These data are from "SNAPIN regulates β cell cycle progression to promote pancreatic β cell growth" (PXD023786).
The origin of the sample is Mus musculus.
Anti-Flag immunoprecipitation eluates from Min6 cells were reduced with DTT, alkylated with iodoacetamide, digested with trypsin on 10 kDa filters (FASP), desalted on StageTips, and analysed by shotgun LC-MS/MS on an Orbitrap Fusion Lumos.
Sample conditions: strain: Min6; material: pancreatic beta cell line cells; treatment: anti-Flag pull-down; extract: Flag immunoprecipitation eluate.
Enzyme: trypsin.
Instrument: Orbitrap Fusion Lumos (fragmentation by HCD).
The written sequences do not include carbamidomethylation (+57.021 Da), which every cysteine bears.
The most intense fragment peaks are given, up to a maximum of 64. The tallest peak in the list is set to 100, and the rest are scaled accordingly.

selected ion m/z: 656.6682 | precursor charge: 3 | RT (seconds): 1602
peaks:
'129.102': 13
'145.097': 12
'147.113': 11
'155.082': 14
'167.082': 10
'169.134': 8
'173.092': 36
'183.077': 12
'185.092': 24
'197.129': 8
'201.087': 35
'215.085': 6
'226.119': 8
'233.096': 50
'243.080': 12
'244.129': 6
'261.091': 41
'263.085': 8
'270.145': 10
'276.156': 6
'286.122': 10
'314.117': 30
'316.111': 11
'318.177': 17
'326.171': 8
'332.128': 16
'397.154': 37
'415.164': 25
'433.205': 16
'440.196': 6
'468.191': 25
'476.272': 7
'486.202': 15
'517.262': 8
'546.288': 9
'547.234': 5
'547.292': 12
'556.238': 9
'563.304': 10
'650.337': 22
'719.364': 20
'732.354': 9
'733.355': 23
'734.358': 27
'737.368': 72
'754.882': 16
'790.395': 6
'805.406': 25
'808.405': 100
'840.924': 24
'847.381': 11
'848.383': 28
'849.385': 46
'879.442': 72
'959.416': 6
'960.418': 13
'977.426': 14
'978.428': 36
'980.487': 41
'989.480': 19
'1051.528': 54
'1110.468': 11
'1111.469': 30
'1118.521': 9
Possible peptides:
- SSLATASSEGHAEPVVNRR (prob. 0.60)
Precursor neutral mass: 1966.983 Da
Interpreted peaks: 805.406 y15^2 | 840.924 y16^2 | 719.364 y13^2 | 754.882 y14^2 | 270.145 b3-H2O